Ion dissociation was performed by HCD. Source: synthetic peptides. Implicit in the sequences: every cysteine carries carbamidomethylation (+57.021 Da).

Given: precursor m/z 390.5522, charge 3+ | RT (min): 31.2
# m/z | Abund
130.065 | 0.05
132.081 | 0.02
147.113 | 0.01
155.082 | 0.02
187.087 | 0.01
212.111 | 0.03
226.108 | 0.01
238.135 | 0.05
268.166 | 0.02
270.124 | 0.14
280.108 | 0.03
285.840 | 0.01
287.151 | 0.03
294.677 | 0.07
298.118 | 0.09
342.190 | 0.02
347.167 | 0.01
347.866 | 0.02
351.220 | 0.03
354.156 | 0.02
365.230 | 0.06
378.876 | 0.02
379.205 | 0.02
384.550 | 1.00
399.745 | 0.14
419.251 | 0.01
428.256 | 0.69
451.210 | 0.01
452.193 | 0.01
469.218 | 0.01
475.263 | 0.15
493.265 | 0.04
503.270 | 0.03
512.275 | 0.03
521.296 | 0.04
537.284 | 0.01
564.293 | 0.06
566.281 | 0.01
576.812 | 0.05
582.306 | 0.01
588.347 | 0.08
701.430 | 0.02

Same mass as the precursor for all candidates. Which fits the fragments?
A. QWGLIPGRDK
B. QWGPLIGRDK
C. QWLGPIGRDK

Candidate B: QWGPLIGRDK.

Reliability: almost certain
Fragment assignments:
384.55: parent-H2O 3+
428.26: y8 2+
475.26: y4
399.75: y7 2+
298.12: b2-NH3
588.35: y5
294.68: y5 2+
564.29: b5-H2O
238.14: y4 2+
521.30: y9 2+
503.27: b9-H2O 2+
512.28: b9 2+
351.22: y6 2+
287.15: a2
354.16: b3-H2O
268.17: internal-GPL
347.87: y9 3+
155.08: internal-GP
701.43: y6
147.11: y1
582.31: b5
285.84: y8 3+
451.21: b4-H2O
452.19: b4-NH3
419.25: y8-H2O 2+
469.22: b4